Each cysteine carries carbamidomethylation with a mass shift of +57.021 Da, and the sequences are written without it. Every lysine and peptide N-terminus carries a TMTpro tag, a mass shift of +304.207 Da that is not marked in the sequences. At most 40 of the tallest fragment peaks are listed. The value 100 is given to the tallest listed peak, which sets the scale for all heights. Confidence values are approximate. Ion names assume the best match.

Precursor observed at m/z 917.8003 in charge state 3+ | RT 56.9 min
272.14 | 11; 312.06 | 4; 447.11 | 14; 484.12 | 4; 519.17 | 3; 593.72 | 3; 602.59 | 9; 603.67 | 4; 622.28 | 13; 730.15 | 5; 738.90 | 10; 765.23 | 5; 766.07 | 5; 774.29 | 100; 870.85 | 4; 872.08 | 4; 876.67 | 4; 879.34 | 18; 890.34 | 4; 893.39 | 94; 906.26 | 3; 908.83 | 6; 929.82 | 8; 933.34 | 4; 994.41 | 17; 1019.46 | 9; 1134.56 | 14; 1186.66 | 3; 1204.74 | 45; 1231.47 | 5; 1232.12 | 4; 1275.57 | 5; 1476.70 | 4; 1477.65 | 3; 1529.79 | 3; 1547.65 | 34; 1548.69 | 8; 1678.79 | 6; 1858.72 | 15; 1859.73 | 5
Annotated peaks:
272.14	y2+ +PR
484.12	y4+ +PD
893.39	y8+
447.11	y8++
994.41	y9+ +T
1204.74	y11+ +PL
602.59	y11++
1275.57	y12+ +A
519.17	b2+ +VD
890.34	b6+
1019.46	b7+ +E
1476.70	b12+
738.90	b12++
1547.65	b13+ +A
774.29	b13++
879.34	b15++ +PL
1858.72	b16+ +T
929.82	b16++
1134.56	b20++
1186.66	y11-H2O+
1529.79	b13-H2O+
765.23	b13-H2O++
1231.47	b22-H2O++
1477.65	b12+ iso1
1548.69	b13+ iso1
1859.73	b16+ iso1
Putative IDs:
  VDGSNLEGGSQQAPLTPPNTPDPR | 90%
Molecular formula: C110[13C]7H188N32[15N]2O42
Monoisotopic mass: 2750.3796 Da
Precursor mass error: -0.2 ppm
Matched intensity: 87%
Protein: Myozenin-2 (MYOZ2, Q9NPC6)

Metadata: Species sampled: Homo sapiens. Protein cleavage by trypsin. The fragmentation method was CID, and the measurements were made on Orbitrap Fusion Lumos. MS2 resolution: low (0.5 m/z tolerance).